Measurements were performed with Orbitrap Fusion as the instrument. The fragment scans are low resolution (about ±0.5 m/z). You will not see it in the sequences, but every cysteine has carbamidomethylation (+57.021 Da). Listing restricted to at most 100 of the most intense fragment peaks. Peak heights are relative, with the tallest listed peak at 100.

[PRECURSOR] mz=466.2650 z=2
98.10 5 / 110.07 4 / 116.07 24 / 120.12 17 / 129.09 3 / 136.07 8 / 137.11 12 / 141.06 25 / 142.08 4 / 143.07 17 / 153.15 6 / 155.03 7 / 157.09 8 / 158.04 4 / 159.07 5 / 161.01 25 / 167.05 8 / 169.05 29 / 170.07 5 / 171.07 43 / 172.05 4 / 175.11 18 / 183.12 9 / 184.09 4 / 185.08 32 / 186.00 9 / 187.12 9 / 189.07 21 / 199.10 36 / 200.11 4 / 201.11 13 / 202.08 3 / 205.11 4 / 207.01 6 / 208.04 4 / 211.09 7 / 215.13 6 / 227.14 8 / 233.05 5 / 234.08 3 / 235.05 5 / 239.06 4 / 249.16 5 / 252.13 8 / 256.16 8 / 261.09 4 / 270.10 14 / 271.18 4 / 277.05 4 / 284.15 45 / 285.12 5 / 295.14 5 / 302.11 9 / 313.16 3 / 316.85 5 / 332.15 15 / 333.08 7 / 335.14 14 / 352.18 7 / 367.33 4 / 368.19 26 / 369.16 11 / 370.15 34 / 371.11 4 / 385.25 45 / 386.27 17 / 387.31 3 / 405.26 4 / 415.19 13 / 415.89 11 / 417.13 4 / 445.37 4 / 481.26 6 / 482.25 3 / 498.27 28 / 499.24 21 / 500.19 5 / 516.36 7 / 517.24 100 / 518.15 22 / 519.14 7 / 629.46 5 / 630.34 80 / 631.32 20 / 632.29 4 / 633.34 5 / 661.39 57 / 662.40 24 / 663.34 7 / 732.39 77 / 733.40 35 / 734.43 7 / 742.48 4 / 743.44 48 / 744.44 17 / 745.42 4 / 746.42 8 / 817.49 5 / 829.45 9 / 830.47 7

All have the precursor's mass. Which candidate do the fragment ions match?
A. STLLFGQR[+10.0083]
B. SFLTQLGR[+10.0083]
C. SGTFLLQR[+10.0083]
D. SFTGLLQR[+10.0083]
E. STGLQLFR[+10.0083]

The answer is A. Matched fragment ions of the b and y series: 9 for A, 2 for B, 3 for C, 4 for D and 5 for E.

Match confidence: secure
Ions assigned: 185.08 is y1, 313.16 is y2, 370.15 is y3, 517.24 is y4, 630.34 is y5, 743.44 is y6, 189.07 is b2, 302.11 is b3, 415.19 is b4, 167.05 is y1-18, 295.14 is y2-18, 352.18 is y3-18, 171.07 is b2-18, 284.15 is b3-18, 161.01 is a2, 120.12 is immonium F, 371.11 is y3 13C, 518.15 is y4 13C, 631.32 is y5 13C, 744.44 is y6 13C